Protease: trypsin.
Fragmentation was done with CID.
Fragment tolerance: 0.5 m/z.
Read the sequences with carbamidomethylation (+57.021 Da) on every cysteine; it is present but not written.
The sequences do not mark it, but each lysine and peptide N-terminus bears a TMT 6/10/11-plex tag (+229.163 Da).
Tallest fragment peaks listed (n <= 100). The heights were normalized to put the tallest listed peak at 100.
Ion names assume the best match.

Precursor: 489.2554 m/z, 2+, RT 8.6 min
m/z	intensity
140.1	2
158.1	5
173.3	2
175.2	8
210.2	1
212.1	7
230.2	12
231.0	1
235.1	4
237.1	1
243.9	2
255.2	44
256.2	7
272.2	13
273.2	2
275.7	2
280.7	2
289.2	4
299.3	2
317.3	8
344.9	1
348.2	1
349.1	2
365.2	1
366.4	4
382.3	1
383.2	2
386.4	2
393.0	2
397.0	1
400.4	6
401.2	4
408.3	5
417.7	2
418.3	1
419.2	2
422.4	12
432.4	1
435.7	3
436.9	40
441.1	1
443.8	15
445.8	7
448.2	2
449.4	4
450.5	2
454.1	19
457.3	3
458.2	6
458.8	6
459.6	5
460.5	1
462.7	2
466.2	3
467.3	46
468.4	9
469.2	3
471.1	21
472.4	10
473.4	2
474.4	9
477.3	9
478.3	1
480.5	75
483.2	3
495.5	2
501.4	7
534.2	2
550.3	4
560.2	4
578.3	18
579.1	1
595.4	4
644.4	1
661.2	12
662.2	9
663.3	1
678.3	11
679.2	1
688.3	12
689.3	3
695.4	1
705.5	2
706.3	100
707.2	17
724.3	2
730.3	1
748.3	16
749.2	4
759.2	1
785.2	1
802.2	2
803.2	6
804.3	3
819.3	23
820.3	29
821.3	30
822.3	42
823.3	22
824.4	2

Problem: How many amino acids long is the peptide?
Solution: Number of residues: 7.

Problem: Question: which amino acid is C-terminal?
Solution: R = arginine.

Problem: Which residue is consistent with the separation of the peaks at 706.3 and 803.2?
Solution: That is a gap of 96.9, so it matches proline (P) (residue mass 97.1).

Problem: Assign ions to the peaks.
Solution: 158.1 (y1-NH3) | 175.2 (y1) | 272.2 (y2) | 289.2 (a1) | 317.3 (b1) | 400.4 (y4) | 477.3 (b2) | 478.3 (b2+i) | 480.5 (precursor-H2O(2+)) | 483.2 (y5-H2O) | 501.4 (y5) | 550.3 (a3) | 560.2 (b3-H2O) | 578.3 (b3) | 579.1 (b3+i) | 661.2 (y6) | 678.3 (a5) | 688.3 (b5-H2O) | 689.3 (b5-H2O+i) | 706.3 (b5) | 707.2 (b5+i) | 803.2 (b6) | 804.3 (b6+i)

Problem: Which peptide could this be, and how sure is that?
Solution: SCTGAPR
ID confidence: 0.90

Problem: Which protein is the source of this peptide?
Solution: KN motif and ankyrin repeat domain-containing protein 2 (Kank2, Q8BX02), residues 413 to 419.

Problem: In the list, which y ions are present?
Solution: y1, y2, y4, y5 and y6.

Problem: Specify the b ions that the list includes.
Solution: b1, b2, b3, b5 and b6.